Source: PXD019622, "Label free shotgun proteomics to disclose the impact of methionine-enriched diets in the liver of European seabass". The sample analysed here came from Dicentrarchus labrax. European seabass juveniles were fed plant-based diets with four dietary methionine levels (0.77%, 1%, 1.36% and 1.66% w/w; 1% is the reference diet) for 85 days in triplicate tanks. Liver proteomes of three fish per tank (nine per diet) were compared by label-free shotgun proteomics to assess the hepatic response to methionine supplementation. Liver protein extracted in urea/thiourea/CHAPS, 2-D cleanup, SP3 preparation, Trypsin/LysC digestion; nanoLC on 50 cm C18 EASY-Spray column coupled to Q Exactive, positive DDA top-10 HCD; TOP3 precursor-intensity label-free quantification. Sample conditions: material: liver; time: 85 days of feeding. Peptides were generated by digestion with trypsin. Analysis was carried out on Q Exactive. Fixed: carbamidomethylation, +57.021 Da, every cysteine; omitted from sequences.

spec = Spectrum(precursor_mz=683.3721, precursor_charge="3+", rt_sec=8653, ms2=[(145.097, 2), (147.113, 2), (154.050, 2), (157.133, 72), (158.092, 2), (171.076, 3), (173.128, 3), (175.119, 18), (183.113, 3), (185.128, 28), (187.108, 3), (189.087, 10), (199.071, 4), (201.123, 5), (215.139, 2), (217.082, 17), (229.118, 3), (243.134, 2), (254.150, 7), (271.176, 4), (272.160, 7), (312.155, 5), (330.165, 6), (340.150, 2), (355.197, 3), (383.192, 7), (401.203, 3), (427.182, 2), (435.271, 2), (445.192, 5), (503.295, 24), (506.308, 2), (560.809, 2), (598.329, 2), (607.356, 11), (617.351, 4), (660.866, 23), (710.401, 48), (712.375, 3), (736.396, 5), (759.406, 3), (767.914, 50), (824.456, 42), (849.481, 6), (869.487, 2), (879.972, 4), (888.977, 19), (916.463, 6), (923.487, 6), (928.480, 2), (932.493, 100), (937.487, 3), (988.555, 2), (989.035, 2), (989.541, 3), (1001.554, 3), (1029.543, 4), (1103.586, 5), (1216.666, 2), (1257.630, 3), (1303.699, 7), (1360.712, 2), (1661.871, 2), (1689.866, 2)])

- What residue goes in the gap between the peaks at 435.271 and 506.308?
  The residue matching the gap of 71.037 is alanine (A), residue mass 71.037.

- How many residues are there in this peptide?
  A total of 18 residues.

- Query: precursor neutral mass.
  2047.094 Da [(m/z − 1.00728) × 3].

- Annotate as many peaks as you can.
  157.133 -> a2; 158.092 -> y1-NH3; 173.128 -> int(LS-CO); 175.119 -> y1; 183.113 -> int(LS-H2O); 185.128 -> b2; 187.108 -> int(VS); 189.087 -> int(SE-CO); 199.071 -> int(SE-H2O); 201.123 -> int(LS); 215.139 -> int(EL-CO); 217.082 -> int(SE); 229.118 -> int(LD); 243.134 -> int(EL); 254.150 -> b3-H2O; 271.176 -> y2-NH3; 272.160 -> b3; 312.155 -> int(LSE-H2O); 330.165 -> int(LSE); 383.192 -> b4-H2O; 401.203 -> b4; 435.271 -> y3; 445.192 -> int(SELD); 503.295 -> y8(2+); 506.308 -> y4; 560.809 -> y9(2+); 607.356 -> y5; 617.351 -> y10(2+); 660.866 -> y11(2+); 710.401 -> y12(2+); 712.375 -> b13-H2O(2+); 736.396 -> y6; 759.406 -> y13-NH3(2+); 767.914 -> y13(2+); 824.456 -> y14(2+); 849.481 -> y7; 879.972 -> y15-H2O(2+); 888.977 -> y15(2+); 923.487 -> y16-H2O(2+); 932.493 -> y16(2+); 988.555 -> y8-NH3; 989.035 -> y17(2+); 989.541 -> y17(2+) iso1; 1103.586 -> y9-NH3; 1216.666 -> y10-NH3; 1303.699 -> y11-NH3

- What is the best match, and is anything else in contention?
  ALSELDVSLDRLETAFLR [99%]

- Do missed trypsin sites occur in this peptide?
  Yes, 1; the enzyme did not cut after R11.

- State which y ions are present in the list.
  y1, y3, y4, y5, y6, y7, y8, y9, y10, y11, y12, y13, y14, y15, y16 and y17.

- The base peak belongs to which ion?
  That's y16(2+) at m/z 932.493, in other words the last 16 residues (SELDVSLDRLETAFLR), charge 2+.

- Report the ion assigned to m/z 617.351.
  The ion y10(2+) gives the peak at m/z 617.351; it corresponds to the last 10 residues (LDRLETAFLR), charge 2+.